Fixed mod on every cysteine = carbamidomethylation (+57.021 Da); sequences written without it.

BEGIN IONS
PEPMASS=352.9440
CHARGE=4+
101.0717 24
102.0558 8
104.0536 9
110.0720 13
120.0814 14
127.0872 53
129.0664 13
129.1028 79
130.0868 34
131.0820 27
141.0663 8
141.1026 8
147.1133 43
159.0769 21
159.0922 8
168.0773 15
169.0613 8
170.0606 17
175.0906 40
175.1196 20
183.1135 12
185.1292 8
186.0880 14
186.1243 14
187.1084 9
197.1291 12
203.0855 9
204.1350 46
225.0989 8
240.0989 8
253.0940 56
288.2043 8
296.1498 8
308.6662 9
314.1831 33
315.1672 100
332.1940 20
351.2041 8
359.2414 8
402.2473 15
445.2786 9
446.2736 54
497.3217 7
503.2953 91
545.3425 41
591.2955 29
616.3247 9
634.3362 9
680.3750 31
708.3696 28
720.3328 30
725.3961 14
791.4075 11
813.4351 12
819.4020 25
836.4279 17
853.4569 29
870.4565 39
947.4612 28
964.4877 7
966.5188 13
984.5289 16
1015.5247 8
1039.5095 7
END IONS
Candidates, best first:
1. DHVKEVQQLQGK [99%]
Modifications: none | Formula: C60H101N19O20 | Calculated mass: 1407.7470 Da | Mass error: -0.1 ppm | Intensity explained: 47% | Bonds covered: 7 of 11 | From protein: Ribosome-binding protein 1 (Rrbp1, Q99PL5) | Position in protein: 971-982 | Taxon: Mus musculus | Precursor neutral mass: 1407.747 Da | Residues the ladder does not order: D1-H2, V3-V6
Ion assignments: 101.07 imm Q, 102.06 imm E, 110.07 imm H, 129.10 y1-H2O, 130.09 y1-NH3, 147.11 y1, 186.12 y2-H2O, 187.11 y2-NH3, 204.14 y2, 225.10 a2, 253.09 b2, 296.15 b5-H2O++, 314.18 y3-H2O, 315.17 y3-NH3, 332.19 y3, 351.20 y6++, 445.28 y4, 591.30 b5-H2O, 680.38 a6, 708.37 b6, 819.40 b7-NH3, 836.43 b7, 947.46 b8-NH3, 964.49 b8

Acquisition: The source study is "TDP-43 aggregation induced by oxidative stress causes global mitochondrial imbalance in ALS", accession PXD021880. The sample analysed here came from Mus musculus. The proteins had been digested by trypsin. Acquisition instrument: Q Exactive HF. Fragment peaks have been charge-reduced to 1+ wherever their charge could be determined.